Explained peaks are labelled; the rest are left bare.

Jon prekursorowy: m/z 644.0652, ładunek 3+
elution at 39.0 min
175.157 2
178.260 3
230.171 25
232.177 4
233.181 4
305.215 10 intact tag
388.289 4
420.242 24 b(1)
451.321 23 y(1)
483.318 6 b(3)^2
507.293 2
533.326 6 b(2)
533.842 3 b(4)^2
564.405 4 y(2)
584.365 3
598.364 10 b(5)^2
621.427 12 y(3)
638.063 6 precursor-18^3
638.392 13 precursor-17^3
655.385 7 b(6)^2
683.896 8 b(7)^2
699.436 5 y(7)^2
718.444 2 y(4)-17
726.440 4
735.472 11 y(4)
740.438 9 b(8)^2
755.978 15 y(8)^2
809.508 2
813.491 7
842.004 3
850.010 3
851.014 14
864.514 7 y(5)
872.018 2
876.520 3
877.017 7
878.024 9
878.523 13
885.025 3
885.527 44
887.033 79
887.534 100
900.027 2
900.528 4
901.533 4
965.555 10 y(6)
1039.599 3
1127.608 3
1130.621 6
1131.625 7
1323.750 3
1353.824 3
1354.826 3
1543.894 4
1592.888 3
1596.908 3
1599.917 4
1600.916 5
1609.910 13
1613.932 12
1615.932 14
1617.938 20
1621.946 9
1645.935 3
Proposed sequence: [+304.2071]-DIK[+304.2071]TENGLK[+304.2071], probability 99%
PTMs: a TMTpro tag on the N-terminus, a TMTpro tag on K3 and a TMTpro tag on K9
Molecular formula: C67[13C]21H151N15[15N]6O25
Calculated monoisotopic mass: 1929.1717 Da
Share of listed intensity explained: 29%
Order taken from the database: none

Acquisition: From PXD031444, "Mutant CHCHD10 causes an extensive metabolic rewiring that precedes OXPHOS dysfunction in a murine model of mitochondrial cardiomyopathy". Sampled organism(s): Mus musculus. Recorded for this sample: material: heart. Proteins were digested with trypsin. Peptides were fragmented with HCD and the spectra were recorded on Orbitrap Fusion Lumos.